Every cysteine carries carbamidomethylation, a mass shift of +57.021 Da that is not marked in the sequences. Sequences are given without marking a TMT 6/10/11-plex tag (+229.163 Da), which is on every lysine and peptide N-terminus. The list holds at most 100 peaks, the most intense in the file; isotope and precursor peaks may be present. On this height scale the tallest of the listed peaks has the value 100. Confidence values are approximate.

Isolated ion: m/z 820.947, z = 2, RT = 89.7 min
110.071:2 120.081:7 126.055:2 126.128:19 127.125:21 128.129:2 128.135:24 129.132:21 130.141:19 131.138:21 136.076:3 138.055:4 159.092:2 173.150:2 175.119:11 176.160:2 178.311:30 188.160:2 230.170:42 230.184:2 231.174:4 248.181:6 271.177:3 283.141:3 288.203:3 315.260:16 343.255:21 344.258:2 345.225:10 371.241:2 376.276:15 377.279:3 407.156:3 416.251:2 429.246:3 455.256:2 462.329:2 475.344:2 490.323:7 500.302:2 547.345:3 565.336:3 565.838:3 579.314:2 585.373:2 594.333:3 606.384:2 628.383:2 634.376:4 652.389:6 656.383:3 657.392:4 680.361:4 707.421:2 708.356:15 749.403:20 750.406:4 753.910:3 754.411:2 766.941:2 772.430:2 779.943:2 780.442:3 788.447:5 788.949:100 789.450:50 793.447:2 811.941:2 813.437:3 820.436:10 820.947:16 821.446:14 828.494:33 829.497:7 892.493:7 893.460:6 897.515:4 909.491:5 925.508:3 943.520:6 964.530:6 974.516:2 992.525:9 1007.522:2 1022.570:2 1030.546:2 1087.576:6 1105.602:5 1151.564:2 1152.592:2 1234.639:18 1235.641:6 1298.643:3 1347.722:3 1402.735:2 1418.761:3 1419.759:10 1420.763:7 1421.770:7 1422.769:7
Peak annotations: 788.949 = parent-CH4SO++ | 789.450 = parent-CH4SO++ M+1 | 230.170 = whole tag | 828.494 = y8-CH4SO | 128.135 = tag reporter | 131.138 = tag reporter | 129.132 = tag reporter | 127.125 = tag reporter | 343.255 = b1 | 749.403 = b5 | 130.141 = tag reporter | 126.128 = tag reporter | 1234.639 = y12-CH4SO | 820.947 = parent++ | 315.260 = a1 | 821.446 = parent++ M+1 | 175.119 = y1 | 992.525 = b8 | 892.493 = y8 | 829.497 = y8-CH4SO M+1 | 490.323 = b2 | 120.081 = imm(F) | 943.520 = y9-CH4SO | 964.530 = a8 | 1087.576 = y11-CH4SO | 893.460 = b7 | 1235.641 = y12-CH4SO M+1 | 1105.602 = b9 | 634.376 = b4 | 750.406 = b5 M+1 | 231.174 = whole tag M+1 | 271.177 = y2-NH3 | 407.156 = int FGSD | 547.345 = b3 | 1298.643 = y12 | 288.203 = y2 | 128.129 = tag reporter | 606.384 = a4 | 974.516 = b8-H2O | 462.329 = a2 | 1151.564 = y11 | 1007.522 = y9 | 811.941 = parent-H2O++ | 344.258 = b1 M+1 | 585.373 = y5-CH4SO | 371.241 = y3-CH4SO
Proposed peptide: IFGSDGSVITM[Oxidation]LR
Match confidence: almost certain
Could also be: none
Modified residues: oxidation on M11
Molecular formula: C69[13C]4H122N17[15N]O22S
Monoisotopic mass: 1639.8806 Da
Intensity explained: 71%
Bond coverage: 10 of 12
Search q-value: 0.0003

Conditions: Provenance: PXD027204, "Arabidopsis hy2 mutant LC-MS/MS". Sampled organism(s): Arabidopsis thaliana. The sample: strain: Col-4; material: seedlings; genotype: wild type; medium: half-strength Murashige and Skoog, 1% sucrose, agar; fraction: 5. Proteins were digested with trypsin. For these measurements the instrument was Orbitrap Fusion Lumos and fragmentation was done by HCD.